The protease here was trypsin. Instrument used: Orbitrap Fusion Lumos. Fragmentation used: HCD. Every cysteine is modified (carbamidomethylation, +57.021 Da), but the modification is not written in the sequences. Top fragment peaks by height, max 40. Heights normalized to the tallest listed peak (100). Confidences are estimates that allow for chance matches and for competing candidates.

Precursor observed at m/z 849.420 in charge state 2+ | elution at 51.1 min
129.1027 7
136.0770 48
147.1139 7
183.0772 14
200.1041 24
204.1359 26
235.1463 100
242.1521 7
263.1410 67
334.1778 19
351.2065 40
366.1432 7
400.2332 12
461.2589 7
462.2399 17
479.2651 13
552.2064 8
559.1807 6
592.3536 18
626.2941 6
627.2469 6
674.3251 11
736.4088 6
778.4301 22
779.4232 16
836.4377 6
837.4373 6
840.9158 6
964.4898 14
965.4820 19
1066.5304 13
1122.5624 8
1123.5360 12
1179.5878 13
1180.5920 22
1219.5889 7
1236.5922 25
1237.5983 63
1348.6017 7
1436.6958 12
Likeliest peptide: YVAQGGGTDAGELQFGK (99%)
Modifications: none
Formula: C74H112N20O26
Explained intensity: 64%
Bonds covered: 11 of 16
Measured neutral mass: 1696.825 Da
Peak annotations: 235.1463: a2 | 263.1410: b2 | 136.0770: immonium Y | 351.2065: y3 | 204.1359: y2 | 1236.5922: y13 | 200.1041: int(AQ) | 334.1778: b3 | 592.3536: y5 | 462.2399: b4 | 964.4898: y9 | 1179.5878: y12 | 479.2651: y4 | 674.3251: y14-NH3 2+ | 1122.5624: y11 | 1219.5889: b13 | 129.1027: y1-H2O | 147.1139: y1 | 242.1521: int(LQ) | 840.9158: p-NH3 2+